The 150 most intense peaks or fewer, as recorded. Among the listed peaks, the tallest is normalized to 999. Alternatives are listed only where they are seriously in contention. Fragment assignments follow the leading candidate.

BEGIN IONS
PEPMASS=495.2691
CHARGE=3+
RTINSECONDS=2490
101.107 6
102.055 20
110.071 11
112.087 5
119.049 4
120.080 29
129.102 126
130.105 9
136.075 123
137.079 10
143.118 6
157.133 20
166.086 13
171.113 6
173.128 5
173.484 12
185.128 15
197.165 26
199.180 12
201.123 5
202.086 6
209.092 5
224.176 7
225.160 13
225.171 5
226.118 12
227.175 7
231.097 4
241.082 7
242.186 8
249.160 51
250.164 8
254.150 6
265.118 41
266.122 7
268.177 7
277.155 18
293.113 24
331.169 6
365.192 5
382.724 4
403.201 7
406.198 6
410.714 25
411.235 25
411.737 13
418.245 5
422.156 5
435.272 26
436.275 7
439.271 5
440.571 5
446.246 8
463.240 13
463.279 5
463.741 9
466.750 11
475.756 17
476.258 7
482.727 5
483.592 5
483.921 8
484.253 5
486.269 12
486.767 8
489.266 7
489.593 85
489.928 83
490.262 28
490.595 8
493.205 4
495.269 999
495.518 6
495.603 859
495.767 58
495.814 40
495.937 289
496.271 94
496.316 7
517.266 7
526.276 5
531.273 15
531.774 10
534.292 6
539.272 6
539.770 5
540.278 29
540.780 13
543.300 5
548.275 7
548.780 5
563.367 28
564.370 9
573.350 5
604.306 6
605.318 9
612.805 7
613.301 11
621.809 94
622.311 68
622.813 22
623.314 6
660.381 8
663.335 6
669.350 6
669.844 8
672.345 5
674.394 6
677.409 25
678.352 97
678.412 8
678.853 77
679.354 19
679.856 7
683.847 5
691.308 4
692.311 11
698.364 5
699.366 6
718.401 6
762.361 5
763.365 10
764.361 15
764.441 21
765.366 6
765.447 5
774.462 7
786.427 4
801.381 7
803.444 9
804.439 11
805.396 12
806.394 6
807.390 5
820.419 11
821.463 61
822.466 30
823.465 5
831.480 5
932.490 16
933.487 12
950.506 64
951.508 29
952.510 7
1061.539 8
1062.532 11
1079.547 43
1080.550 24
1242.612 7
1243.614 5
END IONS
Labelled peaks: 166.086 y1 +F, 435.272 y3 +RL, 563.367 y4 +K, 677.409 y5 +N, 764.441 y6 +S, 382.724 y6²⁺, 821.463 y7 +G, 411.235 y7²⁺, 950.506 y8 +E, 475.756 y8²⁺, 1079.547 y9 +E, 540.278 y9²⁺, 1242.612 y10 +Y, 621.809 y10²⁺, 678.352 y11²⁺ +L, 242.186 b2 +KL, 534.292 b4 +YE, 663.335 b5 +E, 418.245 y3-NH3, 660.381 y5-NH3, 804.439 y7-NH3, 932.490 y8-H2O, 466.750 y8-H2O²⁺, 1061.539 y9-H2O, 531.273 y9-H2O²⁺, 612.805 y10-H2O²⁺, 613.301 y10-NH3²⁺, 669.350 y11-H2O²⁺, 669.844 y11-NH3²⁺, 224.176 b2-H2O, 225.160 b2-NH3, 517.266 b4-NH3, 101.107 a1, 489.266 precursor-H2O³⁺, 489.593 precursor-NH3³⁺, 495.269 precursor³⁺, 249.160 internal LY-CO, 265.118 internal YE-CO, 277.155 internal LY, 293.113 internal YE, 406.198 internal LYE, 422.156 internal YEE, 102.055 imm(E), 112.087 imm(R-NH3), 120.080 imm(F), 136.075 imm(Y), 137.079 imm(Y) iso1, 250.164 internal LY-CO iso1, 266.122 internal YE-CO iso1, 411.737 y7²⁺ iso1, 436.275 y3 iso1, 476.258 y8²⁺ iso1, 489.928 precursor-NH3³⁺ iso1, 490.262 precursor-NH3³⁺ iso2, 490.595 precursor-NH3³⁺ iso3, 495.603 precursor³⁺ iso1, 495.937 precursor³⁺ iso2, 496.271 precursor³⁺ iso3, 531.774 y9-H2O²⁺ iso1, 540.780 y9²⁺ iso1, 564.370 y4 iso1, 622.311 y10²⁺ iso1, 622.813 y10²⁺ iso2, 623.314 y10²⁺ iso3, 678.412 y5 iso1, 678.853 y11²⁺ iso1, 679.354 y11²⁺ iso2, 679.856 y11²⁺ iso3, 765.447 y6 iso1, 822.466 y7 iso1, 823.465 y7 iso2, 933.487 y8-H2O iso1, 951.508 y8 iso1, 952.510 y8 iso2, 1062.532 y9-H2O iso1, 1080.550 y9 iso1, 1243.614 y10 iso1
Rank 1: KLYEEGSNKRLF (confidence 99%)
Modifications: none
Theoretical neutral mass: 1482.7831 Da
Error: +1.6 ppm
Matched intensity: 84%
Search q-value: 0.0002
Species: Homo sapiens
Measured neutral mass: 1482.785 Da

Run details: The specimen is from Homo sapiens. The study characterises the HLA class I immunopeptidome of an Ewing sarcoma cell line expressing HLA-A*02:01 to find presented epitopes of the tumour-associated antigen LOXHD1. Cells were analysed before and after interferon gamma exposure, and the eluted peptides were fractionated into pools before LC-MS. The sample: run type: fraction series; strain: SK-N-MC expressing HLA-A*02:01; material: cells; health: Ewing sarcoma; treatment: interferon gamma; dose: 100 IU/mL; time: 24 h; extract: HLA class I peptides (bb7.2 immunoprecipitation); fraction: 9. The workflow contained no protease digestion step. Instrument: Orbitrap Fusion (fragmentation by HCD).